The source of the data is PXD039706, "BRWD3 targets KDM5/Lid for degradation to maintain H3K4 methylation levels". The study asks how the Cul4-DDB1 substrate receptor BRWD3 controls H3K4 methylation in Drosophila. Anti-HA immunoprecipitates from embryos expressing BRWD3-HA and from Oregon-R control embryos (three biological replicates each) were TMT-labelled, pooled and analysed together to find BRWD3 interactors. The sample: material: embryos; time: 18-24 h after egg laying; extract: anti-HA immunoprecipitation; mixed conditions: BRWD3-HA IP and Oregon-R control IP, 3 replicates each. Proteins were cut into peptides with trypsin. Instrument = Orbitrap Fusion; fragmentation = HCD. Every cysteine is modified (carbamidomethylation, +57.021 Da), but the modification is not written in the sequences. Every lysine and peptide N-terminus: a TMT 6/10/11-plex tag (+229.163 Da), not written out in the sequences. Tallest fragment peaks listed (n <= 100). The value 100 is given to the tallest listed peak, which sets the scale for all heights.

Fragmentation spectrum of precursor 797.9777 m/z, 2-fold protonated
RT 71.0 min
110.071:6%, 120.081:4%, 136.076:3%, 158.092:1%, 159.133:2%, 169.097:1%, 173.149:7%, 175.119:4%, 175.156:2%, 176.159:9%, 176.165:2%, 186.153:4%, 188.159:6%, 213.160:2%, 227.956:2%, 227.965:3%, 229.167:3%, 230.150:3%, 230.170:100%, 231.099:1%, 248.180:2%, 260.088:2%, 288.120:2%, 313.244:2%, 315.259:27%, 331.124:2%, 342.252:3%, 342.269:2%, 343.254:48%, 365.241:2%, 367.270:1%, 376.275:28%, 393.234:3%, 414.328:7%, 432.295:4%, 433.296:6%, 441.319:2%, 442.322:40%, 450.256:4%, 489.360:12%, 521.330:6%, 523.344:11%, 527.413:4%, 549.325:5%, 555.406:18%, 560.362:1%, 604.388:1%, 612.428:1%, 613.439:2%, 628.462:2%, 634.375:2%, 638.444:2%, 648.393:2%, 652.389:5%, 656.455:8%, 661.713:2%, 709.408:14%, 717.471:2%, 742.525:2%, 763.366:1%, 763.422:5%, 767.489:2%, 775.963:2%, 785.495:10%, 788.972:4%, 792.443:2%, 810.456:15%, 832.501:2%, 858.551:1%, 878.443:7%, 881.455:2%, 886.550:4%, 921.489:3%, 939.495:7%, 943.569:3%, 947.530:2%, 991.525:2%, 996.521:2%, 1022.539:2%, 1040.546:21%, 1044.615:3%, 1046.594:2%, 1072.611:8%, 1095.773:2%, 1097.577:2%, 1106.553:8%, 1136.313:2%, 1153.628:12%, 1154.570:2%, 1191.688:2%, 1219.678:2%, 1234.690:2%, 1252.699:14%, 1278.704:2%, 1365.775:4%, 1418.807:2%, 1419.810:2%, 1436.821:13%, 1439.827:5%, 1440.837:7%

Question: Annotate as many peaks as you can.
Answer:
| m/z | ion |
|---|---|
| 376.275 | y1 |
| 523.344 | y2 |
| 652.389 | y3 |
| 709.408 | y4 |
| 810.456 | y5 |
| 939.495 | y6 |
| 1040.546 | y7 |
| 1153.628 | y8 |
| 1252.699 | y9 |
| 343.254 | b1 |
| 442.322 | b2 |
| 555.406 | b3 |
| 656.455 | b4 |
| 785.495 | b5 |
| 886.550 | b6 |
| 943.569 | b7 |
| 1072.611 | b8 |
| 1219.678 | b9 |
| 634.375 | y3-H2O |
| 792.443 | y5-H2O |
| 921.489 | y6-H2O |
| 1022.539 | y7-H2O |
| 1234.690 | y9-H2O |
| 638.444 | b4-H2O |
| 767.489 | b5-H2O |
| 315.259 | a1 |
| 414.328 | a2 |
| 527.413 | a3 |
| 628.462 | a4 |
| 858.551 | a6 |
| 1044.615 | a8 |
| 1191.688 | a9 |
| 788.972 | p-H2O²⁺ |
| 213.160 | internal VI |
| 231.099 | internal TE |
| 288.120 | internal ETG |
| 120.081 | immonium F |
| 230.170 | cleaved tag |

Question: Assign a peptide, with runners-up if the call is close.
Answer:
1) IVITETGEFK | 99%

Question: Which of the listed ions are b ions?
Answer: b1, b2, b3, b4, b5, b6, b7, b8 and b9.

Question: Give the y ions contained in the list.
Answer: y1, y2, y3, y4, y5, y6, y7, y8 and y9.

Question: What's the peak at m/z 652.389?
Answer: m/z 652.389 represents y3, namely the last 3 residues (EFK), charge 1+.